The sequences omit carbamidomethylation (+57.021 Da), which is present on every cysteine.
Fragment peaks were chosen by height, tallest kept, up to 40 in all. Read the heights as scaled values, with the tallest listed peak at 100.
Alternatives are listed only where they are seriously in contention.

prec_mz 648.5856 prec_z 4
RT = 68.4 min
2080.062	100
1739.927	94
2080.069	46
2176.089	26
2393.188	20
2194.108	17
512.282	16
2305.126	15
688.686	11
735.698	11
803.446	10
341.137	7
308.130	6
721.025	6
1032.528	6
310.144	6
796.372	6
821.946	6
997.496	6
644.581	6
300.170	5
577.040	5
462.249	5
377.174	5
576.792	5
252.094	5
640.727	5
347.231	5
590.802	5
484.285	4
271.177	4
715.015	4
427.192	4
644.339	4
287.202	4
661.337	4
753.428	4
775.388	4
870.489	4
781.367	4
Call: VVAQNPNEPEFHQAVKEVLDSLK (probable)
Theoretical neutral mass: 2590.3391 Da
Bond coverage: 9 of 22
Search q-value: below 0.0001
Stretches of unproven order: A3-Q4, P6-E8, E10-A14, V15-K16, E17-L19, S21-K23
Fragment annotation:
347.231 → y3
462.249 → y4
484.285 → a5
512.282 → b5
644.339 → p-17^4+
781.367 → b14^2+
803.446 → y7
821.946 → y14^2+
1739.927 → y15
2080.069 → y18
2176.089 → y19-18
2194.108 → y19
2305.126 → y20-17
2393.188 → y21

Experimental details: The peptides come from proteins digested with trypsin.